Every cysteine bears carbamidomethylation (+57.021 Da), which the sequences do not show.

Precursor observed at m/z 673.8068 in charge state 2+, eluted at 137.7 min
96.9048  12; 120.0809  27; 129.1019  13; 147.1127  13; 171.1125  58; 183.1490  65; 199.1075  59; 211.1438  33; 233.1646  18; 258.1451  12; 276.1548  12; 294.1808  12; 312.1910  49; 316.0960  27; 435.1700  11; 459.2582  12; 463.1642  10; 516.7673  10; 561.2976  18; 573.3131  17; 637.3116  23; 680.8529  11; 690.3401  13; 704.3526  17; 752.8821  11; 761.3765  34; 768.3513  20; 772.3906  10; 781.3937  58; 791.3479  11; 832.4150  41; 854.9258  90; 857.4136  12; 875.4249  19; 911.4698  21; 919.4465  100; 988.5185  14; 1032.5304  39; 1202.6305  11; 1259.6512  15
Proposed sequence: QGM[+15.9949]FVMPFM[+15.9949]AR (tentative)
Observed mass: 1345.599 Da
Fragment ions: b3-NH3 at 316.0960 | immonium F at 120.0809 | y5 at 637.3116 | y6 at 768.3513 | y6-CH4SO at 704.3526 | y5-CH4SO at 573.3131 | b4-NH3 at 463.1642
Looks chimeric with: TPIFGGSTGGLLSAAEREEK [z=3] - y1 at 147.1127 | b2 at 199.1075 | y2 at 276.1548 | b3 at 312.1910 | b4 at 459.2582 | y4 at 561.2976 | y5 at 690.3401 | y6 at 761.3765 | y7 at 832.4150 | b10 at 875.4249 | y8 at 919.4465 | y9 at 1032.5304 | y11 at 1202.6305 | y12 at 1259.6512

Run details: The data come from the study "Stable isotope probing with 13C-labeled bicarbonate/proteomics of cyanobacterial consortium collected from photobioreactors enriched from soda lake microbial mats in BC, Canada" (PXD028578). The biological source of the sample is Phormidium sp. OSCR. Experimental condition: material: cell pellet; treatment: 13C-bicarbonate (2% 13C); setting: stirred photobioreactor, 16:8 h light:dark. Peptides were produced with trypsin as the protease. The instrument in this experiment was Q Exactive; ions were fragmented by HCD.